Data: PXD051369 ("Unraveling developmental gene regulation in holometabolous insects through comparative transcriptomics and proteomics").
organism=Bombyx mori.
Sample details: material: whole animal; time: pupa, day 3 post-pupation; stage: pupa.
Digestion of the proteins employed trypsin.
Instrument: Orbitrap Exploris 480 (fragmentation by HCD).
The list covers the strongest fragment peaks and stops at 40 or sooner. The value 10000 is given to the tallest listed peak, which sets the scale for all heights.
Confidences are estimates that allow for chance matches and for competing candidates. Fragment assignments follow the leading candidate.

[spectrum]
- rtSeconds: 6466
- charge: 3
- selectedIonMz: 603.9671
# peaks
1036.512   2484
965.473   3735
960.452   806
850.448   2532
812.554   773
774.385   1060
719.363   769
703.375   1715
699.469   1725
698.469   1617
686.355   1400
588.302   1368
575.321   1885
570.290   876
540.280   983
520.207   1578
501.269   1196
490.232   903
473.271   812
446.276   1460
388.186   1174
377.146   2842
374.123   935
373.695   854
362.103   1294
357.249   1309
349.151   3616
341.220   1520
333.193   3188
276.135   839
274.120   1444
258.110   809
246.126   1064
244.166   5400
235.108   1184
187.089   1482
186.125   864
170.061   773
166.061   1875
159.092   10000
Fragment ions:
- W immonium, 159.092
- b2, 186.125
- int SW-28, 246.126
- int QE, 258.110
- int SW, 274.120
- int FQ, 276.135
- y2, 333.193
- b4, 388.186
- y3, 446.276
- a5, 473.271
- b5, 501.269
- int DFQE, 520.207
- b6-18, 570.290
- y4, 575.321
- b6, 588.302
- y5-17, 686.355
- y5, 703.375
- b7, 774.385
- y6, 850.448
- b9, 960.452
- y7, 965.473
- y8, 1036.512
Proposed peptides:
1. GKDSISWADFQELWK (99%)
Elemental formula: C84H120N20O25 | Calculated monoisotopic mass: 1808.8733 Da | Explained intensity: 59% | Backbone bonds with an ion: 11 of 14 | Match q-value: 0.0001 | Order not fixed by the main ion series: G1-K2, D3-S4, W14-K15